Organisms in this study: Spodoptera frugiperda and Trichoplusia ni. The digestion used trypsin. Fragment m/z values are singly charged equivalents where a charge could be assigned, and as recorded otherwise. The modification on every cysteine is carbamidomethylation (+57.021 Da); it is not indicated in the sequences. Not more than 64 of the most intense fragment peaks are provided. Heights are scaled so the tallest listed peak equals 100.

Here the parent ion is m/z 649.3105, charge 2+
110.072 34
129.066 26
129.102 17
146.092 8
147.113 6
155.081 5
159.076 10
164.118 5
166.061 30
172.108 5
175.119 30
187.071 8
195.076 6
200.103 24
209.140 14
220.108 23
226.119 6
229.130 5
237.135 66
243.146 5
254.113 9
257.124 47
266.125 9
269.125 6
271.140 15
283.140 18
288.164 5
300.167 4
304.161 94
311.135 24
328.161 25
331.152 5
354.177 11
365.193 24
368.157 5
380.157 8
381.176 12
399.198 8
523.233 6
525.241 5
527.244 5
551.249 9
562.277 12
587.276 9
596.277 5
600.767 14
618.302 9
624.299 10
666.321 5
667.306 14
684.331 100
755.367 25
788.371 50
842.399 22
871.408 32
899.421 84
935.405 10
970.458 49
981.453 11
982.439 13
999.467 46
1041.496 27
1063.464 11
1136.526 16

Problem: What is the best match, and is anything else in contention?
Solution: GAQAAGSAPPADER, probability 99%

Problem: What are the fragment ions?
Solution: b2 at 129.066 | int SA at 159.076 | int AQ-CO at 172.108 | y1 at 175.119 | int AD at 187.071 | int AQ at 200.103 | a3 at 229.130 | b3 at 257.124 | int AQA at 271.140 | a4 at 300.167 | y2 at 304.161 | b4-NH3 at 311.135 | b4 at 328.161 | int PPAD at 381.176 | b5 at 399.198 | b7-H2O at 525.241 | y5 at 587.276 | b8-H2O at 596.277 | y6-H2O at 666.321 | y6-NH3 at 667.306 | y6 at 684.331 | y7 at 755.367 | y8 at 842.399 | y9 at 899.421 | y10 at 970.458 | y11 at 1041.496

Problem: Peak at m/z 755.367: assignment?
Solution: m/z 755.367: y7, the last 7 residues (APPADER), charge 1+.

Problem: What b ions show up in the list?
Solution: b2, b3, b4 and b5.

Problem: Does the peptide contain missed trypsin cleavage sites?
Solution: There are none.